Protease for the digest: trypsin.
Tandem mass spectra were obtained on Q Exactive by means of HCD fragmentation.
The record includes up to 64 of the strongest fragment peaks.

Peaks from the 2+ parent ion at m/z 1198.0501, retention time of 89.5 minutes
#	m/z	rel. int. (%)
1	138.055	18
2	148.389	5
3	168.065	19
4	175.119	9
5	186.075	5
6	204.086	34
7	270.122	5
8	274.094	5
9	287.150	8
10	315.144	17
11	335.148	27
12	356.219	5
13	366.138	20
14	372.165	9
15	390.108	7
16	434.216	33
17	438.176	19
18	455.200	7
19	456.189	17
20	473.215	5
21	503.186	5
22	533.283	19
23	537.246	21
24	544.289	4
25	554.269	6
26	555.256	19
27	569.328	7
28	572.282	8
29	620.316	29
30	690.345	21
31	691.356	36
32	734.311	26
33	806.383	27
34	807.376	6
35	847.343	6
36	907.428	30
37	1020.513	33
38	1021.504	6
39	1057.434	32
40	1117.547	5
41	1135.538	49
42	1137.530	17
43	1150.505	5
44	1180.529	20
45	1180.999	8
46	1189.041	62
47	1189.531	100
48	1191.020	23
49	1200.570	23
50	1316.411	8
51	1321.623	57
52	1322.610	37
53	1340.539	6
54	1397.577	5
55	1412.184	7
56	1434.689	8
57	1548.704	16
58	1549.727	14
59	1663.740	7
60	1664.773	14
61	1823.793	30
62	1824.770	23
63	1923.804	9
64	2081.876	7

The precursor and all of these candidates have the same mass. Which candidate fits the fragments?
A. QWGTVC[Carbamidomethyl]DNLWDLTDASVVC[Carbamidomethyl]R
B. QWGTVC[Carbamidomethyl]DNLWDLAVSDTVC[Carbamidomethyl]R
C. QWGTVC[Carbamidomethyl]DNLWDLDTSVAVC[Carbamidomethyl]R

A; QWGTVC[Carbamidomethyl]DNLWDLTDASVVC[Carbamidomethyl]R.

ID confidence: 99%
Peaks accounted for: y_1 175.119, a_2 287.150, b_2 315.144, y_2 335.148, b_3 372.165, C[Carbamidomethyl]DN internal 390.108, y_3 434.216, b_4-H2O 455.200, b_4-NH3 456.189, b_4 473.215, y_4 533.283, a_5 544.289, b_5-H2O 554.269, b_5-NH3 555.256, b_5 572.282, y_5 620.316, y_6 691.356, y_7 806.383, b_7 847.343, y_8 907.428, y_9 1020.513, b_9-NH3 1057.434, y_10-H2O 1117.547, y_10 1135.538, precursor-H2O++ 1189.041, precursor-NH3++ 1189.531, y_11 1321.623, y_12 1434.689, y_15 1823.793